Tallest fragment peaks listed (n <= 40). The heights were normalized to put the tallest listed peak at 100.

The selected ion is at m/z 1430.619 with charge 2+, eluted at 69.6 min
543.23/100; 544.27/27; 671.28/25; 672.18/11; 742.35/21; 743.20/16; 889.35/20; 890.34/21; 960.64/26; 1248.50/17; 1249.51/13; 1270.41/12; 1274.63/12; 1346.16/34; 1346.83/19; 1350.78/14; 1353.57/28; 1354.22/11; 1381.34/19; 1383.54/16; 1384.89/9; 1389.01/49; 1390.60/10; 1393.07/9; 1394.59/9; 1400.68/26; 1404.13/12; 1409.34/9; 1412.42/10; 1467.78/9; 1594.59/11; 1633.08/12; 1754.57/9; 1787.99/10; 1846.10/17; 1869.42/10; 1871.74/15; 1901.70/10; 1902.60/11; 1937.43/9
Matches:
#1 DSLTVQVTFDC[Carbamidomethyl]DC[Carbamidomethyl]AC[Carbamidomethyl]QAFAQPSSPR (strong, 90%)
Mods: carbamidomethylation on C11, carbamidomethylation on C13 and carbamidomethylation on C15; Intensity explained: 37%; Bonds covered: 5 of 24; Measured neutral mass: 2859.223 Da; Stretches of unproven order: D1-C11, D12-A17, P21-R25
Peaks accounted for: y5 (543.23) | a12 (1353.57) | y5 isotope (544.27) | y6 (671.28) | y7 (742.35) | y8 (889.35) | y11 or b11-H2O (1248.50) | y6 isotope (672.18) | y14 (1594.59) | y15 or b15-H2O (1754.57)

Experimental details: Enzymatic digestion was performed using trypsin. Fragmented by CID. Fragment tolerance: 0.5 m/z.